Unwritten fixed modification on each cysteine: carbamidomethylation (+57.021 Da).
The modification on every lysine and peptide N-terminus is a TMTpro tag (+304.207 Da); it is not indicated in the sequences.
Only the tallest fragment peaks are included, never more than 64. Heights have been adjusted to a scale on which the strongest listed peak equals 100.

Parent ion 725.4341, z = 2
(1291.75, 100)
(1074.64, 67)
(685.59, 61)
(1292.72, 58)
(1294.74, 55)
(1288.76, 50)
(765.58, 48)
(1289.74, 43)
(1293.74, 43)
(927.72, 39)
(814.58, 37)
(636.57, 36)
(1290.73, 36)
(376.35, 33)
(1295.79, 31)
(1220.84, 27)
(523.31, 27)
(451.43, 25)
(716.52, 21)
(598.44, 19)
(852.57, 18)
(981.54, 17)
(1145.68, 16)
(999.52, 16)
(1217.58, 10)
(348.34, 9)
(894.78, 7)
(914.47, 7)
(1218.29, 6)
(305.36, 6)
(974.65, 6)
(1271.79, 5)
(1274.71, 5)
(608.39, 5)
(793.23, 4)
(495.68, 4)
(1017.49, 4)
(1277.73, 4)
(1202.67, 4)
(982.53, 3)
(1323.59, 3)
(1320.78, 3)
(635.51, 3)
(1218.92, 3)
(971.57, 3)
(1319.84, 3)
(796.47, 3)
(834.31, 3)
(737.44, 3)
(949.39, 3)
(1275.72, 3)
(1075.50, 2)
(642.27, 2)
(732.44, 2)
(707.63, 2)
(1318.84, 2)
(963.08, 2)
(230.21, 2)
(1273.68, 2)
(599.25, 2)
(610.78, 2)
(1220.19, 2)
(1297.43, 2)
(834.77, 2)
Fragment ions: 451.43 = y1; 598.44 = y2; 685.59 = y3; 814.58 = y4; 927.72 = y5; 1074.64 = y6; 376.35 = b1; 523.31 = b2; 636.57 = b3; 765.58 = b4; 852.57 = b5; 999.52 = b6; 796.47 = y4-H2O; 981.54 = b6-H2O; 348.34 = a1; 608.39 = a3; 971.57 = a6; 716.52 = p-H2O²⁺; 599.25 = y2+i; 982.53 = b6-H2O+i; 1075.50 = y6+i
Candidate: AFLESFK - firm
Modified residues: only the fixed ones
Molecular formula: C57[13C]14H110N10[15N]4O17
Calculated monoisotopic mass: 1448.8524 Da
Cleavages seen: 6 of 6
Protein: Peripherin-2 (Prph2, P15499)
Taxon: Mus musculus
Neutral mass: 1448.854 Da

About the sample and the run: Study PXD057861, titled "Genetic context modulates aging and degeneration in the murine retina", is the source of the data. Species of origin: Mus musculus. Recorded for this sample: material: retina; mixed conditions: nine mouse strains at 4, 12 and 18 months, both sexes, plus pooled carrier channel. Proteins were proteolysed with trypsin. Recorded with CID fragmentation (instrument: Orbitrap Eclipse). MS2 resolution: low (0.5 m/z tolerance).